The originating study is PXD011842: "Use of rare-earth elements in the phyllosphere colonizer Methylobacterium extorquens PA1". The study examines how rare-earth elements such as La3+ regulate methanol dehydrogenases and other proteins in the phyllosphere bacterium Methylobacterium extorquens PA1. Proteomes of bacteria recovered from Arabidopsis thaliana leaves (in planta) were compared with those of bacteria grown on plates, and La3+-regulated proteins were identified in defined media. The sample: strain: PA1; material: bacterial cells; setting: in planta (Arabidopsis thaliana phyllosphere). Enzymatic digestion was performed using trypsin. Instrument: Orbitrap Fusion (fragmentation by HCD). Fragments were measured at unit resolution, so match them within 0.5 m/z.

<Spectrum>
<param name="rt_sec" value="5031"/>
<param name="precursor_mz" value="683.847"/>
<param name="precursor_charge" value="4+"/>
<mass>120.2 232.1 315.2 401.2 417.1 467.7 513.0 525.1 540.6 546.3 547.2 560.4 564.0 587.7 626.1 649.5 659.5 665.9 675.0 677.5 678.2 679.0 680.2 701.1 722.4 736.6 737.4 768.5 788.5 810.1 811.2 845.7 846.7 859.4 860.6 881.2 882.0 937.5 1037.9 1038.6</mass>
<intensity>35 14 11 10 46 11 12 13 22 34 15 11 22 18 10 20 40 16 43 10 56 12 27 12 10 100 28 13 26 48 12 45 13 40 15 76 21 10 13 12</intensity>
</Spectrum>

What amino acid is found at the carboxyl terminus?
It is arginine (R).

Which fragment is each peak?
| m/z | ion |
|---|---|
| 120.2 | F immonium |
| 232.1 | y2+ |
| 417.1 | y4+ |
| 467.7 | b13+++ |
| 540.6 | b15+++ |
| 546.3 | y5+ |
| 547.2 | y5+ isotope |
| 564.0 | b16+++ |
| 587.7 | b17+++ |
| 659.5 | y6+ |
| 701.1 | b13++ |
| 736.6 | b14++ |
| 768.5 | y22+++ |
| 810.1 | b15++ |
| 845.7 | b16++ |
| 859.4 | y8+ |
| 860.6 | y8+ isotope |
| 881.2 | b17++ |
| 937.5 | b18++ |
| 1037.9 | b20++ |

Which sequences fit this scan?
GEDKVRPYASPEAAFAALAELEGQGR
Posterior probability: 99%

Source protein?
Putative aliphatic sulfonates-binding protein (TK0001_2368, A0A2N9AP82), residues 388 to 413; the same sequence is also encoded elsewhere (other genes: 2).

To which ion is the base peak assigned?
m/z 736.6 corresponds to b14++, i.e. the first 14 residues (GEDKVRPYASPEAA), charge 2+.